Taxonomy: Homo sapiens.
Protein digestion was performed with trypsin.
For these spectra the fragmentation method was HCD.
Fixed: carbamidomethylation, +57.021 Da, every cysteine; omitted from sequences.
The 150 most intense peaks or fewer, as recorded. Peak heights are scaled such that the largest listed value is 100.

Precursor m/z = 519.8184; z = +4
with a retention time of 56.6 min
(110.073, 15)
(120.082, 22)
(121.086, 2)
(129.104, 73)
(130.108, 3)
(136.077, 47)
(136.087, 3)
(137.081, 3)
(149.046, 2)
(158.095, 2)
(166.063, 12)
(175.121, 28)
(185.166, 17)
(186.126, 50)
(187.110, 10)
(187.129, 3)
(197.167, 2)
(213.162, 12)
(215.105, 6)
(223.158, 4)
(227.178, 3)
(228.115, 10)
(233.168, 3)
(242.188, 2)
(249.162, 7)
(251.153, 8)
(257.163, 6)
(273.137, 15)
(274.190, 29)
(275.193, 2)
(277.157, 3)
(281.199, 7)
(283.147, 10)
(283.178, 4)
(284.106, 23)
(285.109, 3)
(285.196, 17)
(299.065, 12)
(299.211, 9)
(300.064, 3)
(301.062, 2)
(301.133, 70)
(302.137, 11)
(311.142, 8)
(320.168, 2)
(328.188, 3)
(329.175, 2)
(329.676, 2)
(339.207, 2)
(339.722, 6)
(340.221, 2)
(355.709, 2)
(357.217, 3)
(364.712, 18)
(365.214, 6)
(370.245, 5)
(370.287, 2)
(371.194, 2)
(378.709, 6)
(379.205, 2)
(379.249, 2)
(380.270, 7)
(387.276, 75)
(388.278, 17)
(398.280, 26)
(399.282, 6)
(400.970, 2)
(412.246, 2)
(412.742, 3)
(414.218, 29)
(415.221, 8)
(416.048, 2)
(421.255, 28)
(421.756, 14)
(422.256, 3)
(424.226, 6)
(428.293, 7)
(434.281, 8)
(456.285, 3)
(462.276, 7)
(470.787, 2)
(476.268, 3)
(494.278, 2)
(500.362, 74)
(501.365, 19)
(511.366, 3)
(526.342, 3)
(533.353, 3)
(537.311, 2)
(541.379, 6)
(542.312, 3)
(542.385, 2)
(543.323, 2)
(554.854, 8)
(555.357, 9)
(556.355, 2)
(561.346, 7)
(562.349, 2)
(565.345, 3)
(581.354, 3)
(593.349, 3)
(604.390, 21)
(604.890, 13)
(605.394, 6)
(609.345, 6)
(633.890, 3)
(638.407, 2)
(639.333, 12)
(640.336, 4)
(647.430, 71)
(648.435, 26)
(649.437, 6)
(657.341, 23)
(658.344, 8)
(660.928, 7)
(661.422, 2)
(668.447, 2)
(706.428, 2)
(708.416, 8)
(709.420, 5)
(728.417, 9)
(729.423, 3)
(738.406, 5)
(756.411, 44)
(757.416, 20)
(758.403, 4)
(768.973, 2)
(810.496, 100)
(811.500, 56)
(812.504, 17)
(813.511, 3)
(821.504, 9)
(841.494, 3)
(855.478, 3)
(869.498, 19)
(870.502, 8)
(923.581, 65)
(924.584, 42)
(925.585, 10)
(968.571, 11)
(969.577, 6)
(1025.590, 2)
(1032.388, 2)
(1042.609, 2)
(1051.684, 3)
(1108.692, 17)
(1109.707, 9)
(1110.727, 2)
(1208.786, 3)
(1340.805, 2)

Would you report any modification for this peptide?
No, there is none to report.

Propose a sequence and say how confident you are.
YHLKDVIVGKIYFLLVR, 0.99

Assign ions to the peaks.
y1 175.121
y2 274.190
y3 387.276
y4 500.362
y5 647.430
y6 810.496
y7 923.581
y8 1051.684
y8++ 526.342
y9 1108.692
y9++ 554.854
y10++ 604.390
y11++ 660.928
y16+++ 638.407
b2 301.133
b3 414.218
b4 542.312
b5 657.341
b5++ 329.175
b6 756.411
b6++ 378.709
b7 869.498
b8 968.571
b9 1025.590
b11++ 633.890
y1-NH3 158.095
y2-NH3 257.163
y3-NH3 370.245
b5-H2O 639.333
b5-H2O++ 320.168
b6-H2O 738.406
a2 273.137
a6 728.417
internal VI-CO 185.166
internal GK 186.126
internal DV-CO 187.110
internal VI 213.162
internal DV 215.105
internal HL-CO 223.158
internal LL 227.178
internal LK 242.188
internal IY-CO 249.162
internal HL 251.153
internal IY 277.157
internal YF-CO 283.147
internal VGK 285.196
internal GKI 299.211
internal YF 311.142
internal DVI 328.188
internal LKD 357.217
internal HLK 379.249
internal IVGK 398.280
internal IYF 424.226
internal LKDV 456.285
internal GKIY 462.276
internal HLKD 494.278
internal IYFL 537.311
Imm-H 110.073
Imm-F 120.082
Imm-Y 136.077
Imm-F isotope 121.086
Imm-Y isotope 137.081
internal GK isotope 187.129
y2 isotope 275.193
b2 isotope 302.137
y3 isotope 388.278
internal IVGK isotope 399.282
b3 isotope 415.221
y4 isotope 501.365
y9++ isotope 555.357
y10++ isotope 604.890
y10++ 2nd isotope 605.394
b5-H2O isotope 640.336
y5 isotope 648.435
y5 2nd isotope 649.437
b5 isotope 658.344
a6 isotope 729.423
b6 isotope 757.416
y6 isotope 811.500
y6 2nd isotope 812.504
y6 3rd isotope 813.511
b7 isotope 870.502
y7 isotope 924.584
y7 2nd isotope 925.585
b8 isotope 969.577

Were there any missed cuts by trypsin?
Yes, 2; the enzyme did not cut after K4 and K10.

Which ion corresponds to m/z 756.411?
The m/z 756.411 peak is b6, meaning the first 6 residues (YHLKDV), charge 1+.